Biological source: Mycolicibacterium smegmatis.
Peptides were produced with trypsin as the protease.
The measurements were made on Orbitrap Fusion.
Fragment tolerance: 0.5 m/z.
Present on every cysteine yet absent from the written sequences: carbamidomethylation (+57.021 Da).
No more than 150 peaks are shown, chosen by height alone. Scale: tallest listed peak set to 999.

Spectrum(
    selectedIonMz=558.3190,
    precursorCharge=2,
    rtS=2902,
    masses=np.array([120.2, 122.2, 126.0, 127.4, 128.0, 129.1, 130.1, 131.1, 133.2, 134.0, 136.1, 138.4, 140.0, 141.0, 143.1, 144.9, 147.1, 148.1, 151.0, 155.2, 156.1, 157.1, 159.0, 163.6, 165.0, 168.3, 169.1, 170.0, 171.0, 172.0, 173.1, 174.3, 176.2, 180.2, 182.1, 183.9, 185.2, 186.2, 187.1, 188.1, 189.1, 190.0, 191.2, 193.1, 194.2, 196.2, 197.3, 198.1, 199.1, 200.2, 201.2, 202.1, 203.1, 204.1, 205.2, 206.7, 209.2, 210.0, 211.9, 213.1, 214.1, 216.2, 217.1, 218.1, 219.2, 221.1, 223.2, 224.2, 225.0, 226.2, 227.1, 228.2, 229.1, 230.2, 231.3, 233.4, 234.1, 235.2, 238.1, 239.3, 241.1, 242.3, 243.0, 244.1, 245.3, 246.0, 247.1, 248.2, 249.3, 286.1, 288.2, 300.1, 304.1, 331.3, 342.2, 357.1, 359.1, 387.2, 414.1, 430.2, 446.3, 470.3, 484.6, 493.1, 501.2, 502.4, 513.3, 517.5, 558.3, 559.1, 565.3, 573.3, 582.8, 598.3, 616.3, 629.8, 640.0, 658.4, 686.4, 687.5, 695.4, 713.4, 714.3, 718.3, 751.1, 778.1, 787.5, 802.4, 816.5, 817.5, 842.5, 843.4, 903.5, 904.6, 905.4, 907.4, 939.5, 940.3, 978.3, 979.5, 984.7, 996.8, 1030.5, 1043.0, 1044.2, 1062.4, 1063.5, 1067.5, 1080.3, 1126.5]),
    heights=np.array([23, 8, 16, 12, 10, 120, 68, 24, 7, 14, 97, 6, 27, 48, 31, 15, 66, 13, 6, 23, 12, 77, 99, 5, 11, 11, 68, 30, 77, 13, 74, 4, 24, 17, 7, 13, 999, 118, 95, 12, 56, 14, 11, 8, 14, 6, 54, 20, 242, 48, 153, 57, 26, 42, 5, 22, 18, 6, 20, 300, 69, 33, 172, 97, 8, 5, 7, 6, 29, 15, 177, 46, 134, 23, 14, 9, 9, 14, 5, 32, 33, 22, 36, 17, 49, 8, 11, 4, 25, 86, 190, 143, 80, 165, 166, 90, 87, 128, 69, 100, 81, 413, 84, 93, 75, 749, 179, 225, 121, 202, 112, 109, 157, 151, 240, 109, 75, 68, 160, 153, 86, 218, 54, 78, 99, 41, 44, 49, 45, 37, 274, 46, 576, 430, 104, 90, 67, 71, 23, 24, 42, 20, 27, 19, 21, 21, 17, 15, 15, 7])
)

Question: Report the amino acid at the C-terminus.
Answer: Lysine, i.e. K.

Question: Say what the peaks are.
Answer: 147.1 = y1, 331.3 = y3, 446.3 = y4, 517.5 = y5, 616.3 = y6, 816.5 = y8, 903.5 = y9, 213.1 = b2, 300.1 = b3, 129.1 = y1-H2O, 201.2 = y2-NH3, 598.3 = y6-H2O, 185.2 = a2, 904.6 = y9 13C

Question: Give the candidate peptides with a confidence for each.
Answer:
1) IVSEAVADLAK	99%